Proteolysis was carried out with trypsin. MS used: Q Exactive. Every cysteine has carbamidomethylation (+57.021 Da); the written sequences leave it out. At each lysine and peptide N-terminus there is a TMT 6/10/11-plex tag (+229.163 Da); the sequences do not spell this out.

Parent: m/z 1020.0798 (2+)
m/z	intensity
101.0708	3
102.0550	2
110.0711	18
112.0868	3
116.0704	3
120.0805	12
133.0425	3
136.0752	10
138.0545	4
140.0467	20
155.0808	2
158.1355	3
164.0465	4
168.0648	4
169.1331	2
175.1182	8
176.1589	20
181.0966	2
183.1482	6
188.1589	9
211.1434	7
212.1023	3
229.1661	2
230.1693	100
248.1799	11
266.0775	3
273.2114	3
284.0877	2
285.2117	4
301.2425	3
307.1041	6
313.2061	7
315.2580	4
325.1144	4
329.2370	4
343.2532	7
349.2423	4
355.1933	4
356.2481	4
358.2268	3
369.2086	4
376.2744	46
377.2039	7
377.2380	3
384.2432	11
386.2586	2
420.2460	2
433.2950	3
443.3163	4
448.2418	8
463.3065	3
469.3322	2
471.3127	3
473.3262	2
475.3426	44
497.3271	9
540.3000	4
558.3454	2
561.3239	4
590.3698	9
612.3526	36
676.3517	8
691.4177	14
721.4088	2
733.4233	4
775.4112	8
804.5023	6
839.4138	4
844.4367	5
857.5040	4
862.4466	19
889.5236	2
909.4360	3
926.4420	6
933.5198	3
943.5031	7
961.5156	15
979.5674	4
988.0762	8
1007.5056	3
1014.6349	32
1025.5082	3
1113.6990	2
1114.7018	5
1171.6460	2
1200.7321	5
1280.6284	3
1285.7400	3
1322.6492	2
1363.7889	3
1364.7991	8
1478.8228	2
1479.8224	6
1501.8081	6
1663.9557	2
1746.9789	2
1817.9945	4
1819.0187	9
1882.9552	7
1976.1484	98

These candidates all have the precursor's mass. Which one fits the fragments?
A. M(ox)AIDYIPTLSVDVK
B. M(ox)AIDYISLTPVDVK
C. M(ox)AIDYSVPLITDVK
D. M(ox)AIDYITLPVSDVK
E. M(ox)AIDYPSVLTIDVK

C, namely M(ox)AIDYSVPLITDVK. Matching b and y ions: 11 for A, 11 for B, 17 for C, 11 for D and 12 for E.

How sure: 99%
Fragment annotation:
m/z 230.17: cleaved tag
m/z 376.27: y_1
m/z 475.34: y_2
m/z 612.35: b_4-CH4SO
m/z 1014.63: y_7
m/z 862.45: b_6-CH4SO
m/z 961.52: b_7-CH4SO
m/z 691.42: y_4
m/z 384.24: b_2-CH4SO
m/z 136.08: immonium Y
m/z 497.33: b_3-CH4SO
m/z 590.37: y_3
m/z 676.35: b_4
m/z 988.08: parent-CH4SO(2+)
m/z 448.24: b_2
m/z 775.41: b_5-CH4SO
m/z 377.20: b_1
m/z 804.50: y_5
m/z 926.44: b_6
m/z 1200.73: y_9
m/z 839.41: b_5
m/z 561.32: b_3
m/z 540.30: PLITD internal
m/z 1025.51: b_7
m/z 1007.51: b_7-H2O
m/z 1363.79: y_10
m/z 1478.82: y_11
m/z 420.25: a_2
m/z 1171.65: b_9-CH4SO
m/z 1113.70: y_8